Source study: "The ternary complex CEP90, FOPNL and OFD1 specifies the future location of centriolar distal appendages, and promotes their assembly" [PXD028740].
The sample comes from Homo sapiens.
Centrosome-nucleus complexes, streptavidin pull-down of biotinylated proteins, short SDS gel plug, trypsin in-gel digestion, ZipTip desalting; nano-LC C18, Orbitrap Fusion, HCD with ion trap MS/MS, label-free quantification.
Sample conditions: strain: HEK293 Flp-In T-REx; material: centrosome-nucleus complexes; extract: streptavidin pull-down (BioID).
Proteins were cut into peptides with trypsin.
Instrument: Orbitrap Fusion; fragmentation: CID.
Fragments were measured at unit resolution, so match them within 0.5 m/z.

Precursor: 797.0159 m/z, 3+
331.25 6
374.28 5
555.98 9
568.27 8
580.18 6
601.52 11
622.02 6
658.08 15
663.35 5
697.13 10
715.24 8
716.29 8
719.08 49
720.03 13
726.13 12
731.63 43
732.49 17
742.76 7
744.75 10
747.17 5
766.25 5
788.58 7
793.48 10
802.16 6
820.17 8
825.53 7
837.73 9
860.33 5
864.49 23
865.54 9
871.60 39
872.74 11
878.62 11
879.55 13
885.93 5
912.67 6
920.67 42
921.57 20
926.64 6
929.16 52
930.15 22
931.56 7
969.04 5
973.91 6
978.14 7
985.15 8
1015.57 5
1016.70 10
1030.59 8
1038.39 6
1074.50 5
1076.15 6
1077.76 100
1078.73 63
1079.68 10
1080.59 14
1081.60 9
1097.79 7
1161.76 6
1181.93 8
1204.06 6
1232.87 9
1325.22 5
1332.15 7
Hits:
1. EPDPFEFSSGSESEGDIFTSPK: 0.60
Neutral mass: 2388.026 Da
Assignments:
331.25 6 y3+
374.28 5 n/a
555.98 9 n/a
568.27 8 b5-H2O+
580.18 6 n/a
601.52 11 n/a
622.02 6 n/a
658.08 15 n/a
663.35 5 n/a
697.13 10 n/a
715.24 8 b6+
716.29 8 n/a
719.08 49 n/a
720.03 13 n/a
726.13 12 n/a
731.63 43 n/a
732.49 17 n/a
742.76 7 n/a
744.75 10 n/a
747.17 5 n/a
766.25 5 n/a
788.58 7 n/a
793.48 10 n/a
802.16 6 n/a
820.17 8 n/a
825.53 7 n/a
837.73 9 y16++
860.33 5 n/a
864.49 23 y8+
865.54 9 y8+ M+1
871.60 39 n/a
872.74 11 n/a
878.62 11 n/a
879.55 13 n/a
885.93 5 n/a
912.67 6 n/a
920.67 42 n/a
921.57 20 n/a
926.64 6 n/a
929.16 52 n/a
930.15 22 n/a
931.56 7 n/a
969.04 5 n/a
973.91 6 n/a
978.14 7 n/a
985.15 8 n/a
1015.57 5 n/a
1016.70 10 n/a
1030.59 8 n/a
1038.39 6 n/a
1074.50 5 n/a
1076.15 6 n/a
1077.76 100 n/a
1078.73 63 n/a
1079.68 10 n/a
1080.59 14 y10+
1081.60 9 y10+ M+1
1097.79 7 n/a
1161.76 6 n/a
1181.93 8 n/a
1204.06 6 n/a
1232.87 9 n/a
1325.22 5 n/a
1332.15 7 n/a